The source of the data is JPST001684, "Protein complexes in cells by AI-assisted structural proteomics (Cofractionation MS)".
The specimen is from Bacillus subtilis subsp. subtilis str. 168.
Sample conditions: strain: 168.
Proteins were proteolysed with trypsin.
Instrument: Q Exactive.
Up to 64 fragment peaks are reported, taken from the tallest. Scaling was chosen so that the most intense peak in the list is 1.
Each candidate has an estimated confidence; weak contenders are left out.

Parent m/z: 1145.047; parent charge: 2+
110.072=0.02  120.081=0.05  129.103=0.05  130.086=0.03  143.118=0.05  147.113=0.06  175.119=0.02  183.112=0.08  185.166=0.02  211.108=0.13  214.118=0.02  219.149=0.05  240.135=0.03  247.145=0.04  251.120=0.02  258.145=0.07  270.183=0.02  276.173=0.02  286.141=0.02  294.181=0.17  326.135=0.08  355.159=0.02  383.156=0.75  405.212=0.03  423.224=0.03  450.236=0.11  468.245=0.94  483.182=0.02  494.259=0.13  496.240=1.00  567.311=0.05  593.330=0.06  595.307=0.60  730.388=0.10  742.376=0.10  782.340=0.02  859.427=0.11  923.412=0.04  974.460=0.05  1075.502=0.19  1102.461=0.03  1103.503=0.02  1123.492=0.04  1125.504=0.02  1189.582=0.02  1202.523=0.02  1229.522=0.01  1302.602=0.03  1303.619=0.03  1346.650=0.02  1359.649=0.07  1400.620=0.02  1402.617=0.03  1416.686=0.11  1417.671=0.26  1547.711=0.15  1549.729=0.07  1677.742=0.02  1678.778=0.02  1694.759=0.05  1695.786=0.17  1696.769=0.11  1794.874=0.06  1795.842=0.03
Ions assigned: 147.113: y_1 +K, 294.181: y_2 +F, 423.224: y_3 +E, 494.259: y_4 +A, 593.330: y_5 +V, 730.388: y_6 +H, 859.427: y_7 +E, 974.460: y_8 +D, 1075.502: y_9 +T, 1359.649: y_12 +GNI, 1416.686: y_13 +G, 1547.711: y_14 +M, 211.108: b_2 +(pyro)-QV, 326.135: b_3 +D, 383.156: b_4 +G, 496.240: b_5 +I, 595.307: b_6 +V, 742.376: b_7 +F, 1696.769: b_16, 1795.842: b_17 +V, 129.103: y_1-H2O, 130.086: y_1-NH3, 276.173: y_2-H2O, 405.212: y_3-H2O, 1677.742: y_15-NH3, 183.112: a_2, 355.159: a_4, 468.245: a_5, 567.311: a_6, 219.149: internal-VF-CO, 247.145: internal-VF, 270.183: internal-GIV, 286.141: internal-DGI, 483.182: internal-TDEH, 110.072: H immonium, 120.081: F immonium
Best hit: (pyro)-QVDGIVFMGGNITDEHVAEFK (99%)
PTMs: cyclisation to pyroglutamate on the N-terminus
Monoisotopic mass: 2288.0783 Da
Matched intensity: 81%
Bonds covered: 17 of 20
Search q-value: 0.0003
Organism: Bacillus subtilis
Observed mass: 2288.079 Da
Residues the ladder does not order: Q1-V2, G10-I12